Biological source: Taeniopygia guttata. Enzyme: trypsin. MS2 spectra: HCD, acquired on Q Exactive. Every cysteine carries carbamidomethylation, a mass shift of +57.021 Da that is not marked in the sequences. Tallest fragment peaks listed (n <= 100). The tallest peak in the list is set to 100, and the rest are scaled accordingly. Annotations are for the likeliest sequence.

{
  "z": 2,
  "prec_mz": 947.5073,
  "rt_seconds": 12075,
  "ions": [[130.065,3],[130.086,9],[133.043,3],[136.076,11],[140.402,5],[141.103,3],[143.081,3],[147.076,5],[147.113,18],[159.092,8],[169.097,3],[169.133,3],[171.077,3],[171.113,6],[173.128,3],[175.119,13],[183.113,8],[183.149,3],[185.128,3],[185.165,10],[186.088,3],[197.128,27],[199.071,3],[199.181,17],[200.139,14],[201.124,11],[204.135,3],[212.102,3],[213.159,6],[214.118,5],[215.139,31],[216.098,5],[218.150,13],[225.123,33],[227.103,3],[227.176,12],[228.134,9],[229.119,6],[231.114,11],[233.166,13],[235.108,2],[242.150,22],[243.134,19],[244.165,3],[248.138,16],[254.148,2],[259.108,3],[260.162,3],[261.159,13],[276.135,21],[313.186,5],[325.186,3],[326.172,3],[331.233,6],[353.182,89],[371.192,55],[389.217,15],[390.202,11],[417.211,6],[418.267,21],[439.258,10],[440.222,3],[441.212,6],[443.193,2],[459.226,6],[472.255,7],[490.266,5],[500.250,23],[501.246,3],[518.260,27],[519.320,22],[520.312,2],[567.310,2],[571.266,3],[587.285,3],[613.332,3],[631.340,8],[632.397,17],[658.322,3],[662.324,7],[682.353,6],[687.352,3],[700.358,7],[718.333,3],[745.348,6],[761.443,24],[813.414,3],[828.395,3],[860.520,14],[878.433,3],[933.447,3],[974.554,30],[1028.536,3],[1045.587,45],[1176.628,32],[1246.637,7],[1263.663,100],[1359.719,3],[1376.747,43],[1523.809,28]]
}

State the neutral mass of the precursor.
1893.000 Da, where the mass equals 2 times (m/z − 1.00728).

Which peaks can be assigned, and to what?
y12 (1263.66) | b3-H2O (353.18) | b3 (371.19) | y10 (1045.59) | y13 (1376.75) | b2-H2O (225.12) | y11 (1176.63) | a2 (215.14) | y9 (974.55) | y14 (1523.81) | b4 (518.26) | y7 (761.44) | b4-H2O (500.25) | internal-LQ (242.15) | y5 (519.32) | y4 (418.27) | internal-QF (276.14) | b2 (243.13) | y1 (147.11) | y6 (632.40) | internal-QF-CO (248.14) | internal-LQF (389.22) | y2-H2O (200.14) | internal-FL (261.16) | y2 (218.15) | internal-FL-CO (233.17) | y2-NH3 (201.12) | y1-NH3 (130.09) | b5 (631.34) | y12-NH3 (1246.64) | y3 (331.23) | internal-VE (229.12) | internal-NV (214.12) | a4 (490.27) | b5-H2O (613.33) | internal-AN (186.09) | internal-LA (185.13) | y13-NH3 (1359.72)

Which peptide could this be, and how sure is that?
1. ELQFLSMANVELTSLAK, almost certain

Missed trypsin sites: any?
No missed cleavages.

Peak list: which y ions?
y1, y2, y3, y4, y5, y6, y7, y9, y10, y11, y12, y13 and y14.